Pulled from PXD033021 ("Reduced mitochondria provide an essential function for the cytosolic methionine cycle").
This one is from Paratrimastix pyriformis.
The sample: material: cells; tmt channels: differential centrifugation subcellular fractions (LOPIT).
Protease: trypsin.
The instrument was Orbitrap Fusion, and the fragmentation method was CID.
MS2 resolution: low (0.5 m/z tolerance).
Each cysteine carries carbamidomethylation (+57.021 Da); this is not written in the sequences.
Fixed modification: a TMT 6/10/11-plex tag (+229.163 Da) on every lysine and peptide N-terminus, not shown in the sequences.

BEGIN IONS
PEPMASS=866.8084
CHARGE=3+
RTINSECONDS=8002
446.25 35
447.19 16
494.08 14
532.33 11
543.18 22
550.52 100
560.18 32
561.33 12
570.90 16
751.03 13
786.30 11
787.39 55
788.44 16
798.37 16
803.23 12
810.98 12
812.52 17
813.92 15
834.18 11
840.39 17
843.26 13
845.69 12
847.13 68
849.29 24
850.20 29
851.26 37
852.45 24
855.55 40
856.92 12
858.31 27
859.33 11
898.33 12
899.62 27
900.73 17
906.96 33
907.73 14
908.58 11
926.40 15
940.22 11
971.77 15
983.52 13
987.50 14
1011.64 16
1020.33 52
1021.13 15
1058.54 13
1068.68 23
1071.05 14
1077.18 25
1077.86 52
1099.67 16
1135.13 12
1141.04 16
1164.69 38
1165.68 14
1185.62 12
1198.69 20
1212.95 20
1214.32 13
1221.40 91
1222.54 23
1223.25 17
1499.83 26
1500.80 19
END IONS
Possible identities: {"TDNPEISATLIDVGRPFLSAPR": "90%"}
Calculated monoisotopic mass: 2597.4016 Da
Explained intensity: 37%
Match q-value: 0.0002
Protein match: DNA double-strand break repair Rad50 ATPase (PAPYR_5885, A0ABQ8UKV2)
Protein's organism: Paratrimastix pyriformis
Measured neutral mass: 2597.403 Da
Assigned peaks: 446.25 b2, 543.18 y5 or b3-NH3, 550.52 y10²⁺, 560.18 b3, 561.33 b3 M+1, 786.30 b5, 787.39 y7, 788.44 y7 M+1, 899.62 b6, 900.73 b6 M+1, 906.96 y17²⁺ or b15²⁺, 971.77 y18²⁺, 983.52 y9-NH3, 1020.33 y19²⁺, 1077.18 y20²⁺, 1099.67 y10, 1212.95 b21²⁺, 1499.83 b12, 1500.80 b12 M+1